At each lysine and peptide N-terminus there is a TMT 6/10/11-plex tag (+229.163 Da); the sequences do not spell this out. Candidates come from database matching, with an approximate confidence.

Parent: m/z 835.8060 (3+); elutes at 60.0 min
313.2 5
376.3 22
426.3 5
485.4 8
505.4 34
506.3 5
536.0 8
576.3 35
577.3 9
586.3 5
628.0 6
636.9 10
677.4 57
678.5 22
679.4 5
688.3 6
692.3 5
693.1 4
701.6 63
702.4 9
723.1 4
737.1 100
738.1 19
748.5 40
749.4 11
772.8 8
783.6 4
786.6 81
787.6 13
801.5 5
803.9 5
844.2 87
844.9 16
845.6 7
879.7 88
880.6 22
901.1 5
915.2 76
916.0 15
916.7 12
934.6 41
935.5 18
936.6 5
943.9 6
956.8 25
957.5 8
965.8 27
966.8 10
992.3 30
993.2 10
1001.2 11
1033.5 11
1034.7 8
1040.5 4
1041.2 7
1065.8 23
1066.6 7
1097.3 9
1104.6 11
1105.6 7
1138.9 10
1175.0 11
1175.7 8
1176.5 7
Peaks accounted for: 376.3 y1 +K, 505.4 y2 +E, 576.3 y3 +A, 677.4 y4 +T, 748.5 y5 +A, 934.6 y7 +DA, 1033.5 y8 +V, 1104.6 y9 +A, 1097.3 y17^2+, 313.2 b1 +T(-h2o), 426.3 b2 +L, 783.6 b3 +K, 485.4 b5^2+ +GE, 536.0 b6^2+ +T, 586.3 b7^2+ +T, 636.9 b8^2+ +T, 701.6 b9^2+ +E, 737.1 b10^2+ +A, 786.6 b11^2+ +V, 844.2 b12^2+ +D, 879.7 b13^2+ +A, 915.2 b14^2+ +A, 965.8 b15^2+ +T, 1001.2 b16^2+ +A, 1065.8 b17^2+ +E, 801.5 y6-18, 956.8 b15-18^2+, 992.3 b16-18^2+, 506.3 y2 isotope, 577.3 y3 isotope, 678.5 y4 isotope, 749.4 y5 isotope, 935.5 y7 isotope, 1034.7 y8 isotope, 1105.6 y9 isotope
Peptide: T(-h2o)LKGETTTEAVDAATAEK
Estimated probability: 0.85
Mods: dehydration on T1; Formula: C100[13C]12H188N23[15N]3O37; Precursor mass error: +0.8 ppm; Matched intensity: 80%; Backbone bonds with an ion: 16 of 17; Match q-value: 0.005; Protein match: Immunoglobulin G-binding protein G (spg, P06654); Location: 237-254; Order not fixed by the main ion series: G4-E5

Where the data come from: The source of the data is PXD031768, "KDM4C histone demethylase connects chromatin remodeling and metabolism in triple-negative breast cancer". This sample is of Homo sapiens origin. Sample details: extract: KDM4C chromatin immunoprecipitation (RIME). Proteins were digested with trypsin. The mass spectrometer used was LTQ Orbitrap Velos, with CID as the fragmentation method. Expect fragment mass errors of up to 0.5 m/z.